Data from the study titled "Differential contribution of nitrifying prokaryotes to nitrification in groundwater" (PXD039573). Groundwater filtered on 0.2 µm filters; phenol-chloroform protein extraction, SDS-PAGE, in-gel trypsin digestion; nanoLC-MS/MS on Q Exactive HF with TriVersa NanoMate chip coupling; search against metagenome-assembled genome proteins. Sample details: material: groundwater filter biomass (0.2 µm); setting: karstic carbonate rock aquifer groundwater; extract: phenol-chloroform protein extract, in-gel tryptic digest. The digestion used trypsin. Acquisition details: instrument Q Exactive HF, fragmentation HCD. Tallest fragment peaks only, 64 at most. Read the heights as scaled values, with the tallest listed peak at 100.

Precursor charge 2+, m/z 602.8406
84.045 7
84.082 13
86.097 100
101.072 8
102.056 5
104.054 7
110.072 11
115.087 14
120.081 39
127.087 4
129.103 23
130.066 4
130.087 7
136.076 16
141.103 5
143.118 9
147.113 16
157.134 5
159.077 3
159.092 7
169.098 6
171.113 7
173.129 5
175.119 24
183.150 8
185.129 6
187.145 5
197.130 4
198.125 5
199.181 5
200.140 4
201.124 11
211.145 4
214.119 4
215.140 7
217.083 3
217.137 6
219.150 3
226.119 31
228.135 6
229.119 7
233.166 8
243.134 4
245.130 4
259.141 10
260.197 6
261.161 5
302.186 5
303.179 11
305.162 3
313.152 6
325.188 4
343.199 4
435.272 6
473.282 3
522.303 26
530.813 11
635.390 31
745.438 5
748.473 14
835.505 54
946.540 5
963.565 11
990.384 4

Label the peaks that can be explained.
84.045	imm(Q-NH3)
86.097	imm(L/I)
101.072	imm(Q)
120.081	imm(F)
173.129	int. SI-CO
175.119	y1
198.125	int. PQ-CO
201.124	int. SI
214.119	a3
226.119	int. PQ
233.166	int. LF-CO
261.161	int. LF
305.162	y2-NH3
313.152	int. PQS
435.272	y3
473.282	y8-H2O^2+
522.303	y4
530.813	y9^2+
635.390	y5
748.473	y6
835.505	y7
946.540	y8-NH3
963.565	y8

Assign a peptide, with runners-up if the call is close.
- SGPQSILSLFR, 0.99

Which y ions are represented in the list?
y1, y3, y4, y5, y6, y7, y8 and y9.

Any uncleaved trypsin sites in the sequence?
None.

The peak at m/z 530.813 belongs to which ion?
For m/z 530.813, the assignment is y9^2+: the last 9 residues (PQSILSLFR), charge 2+.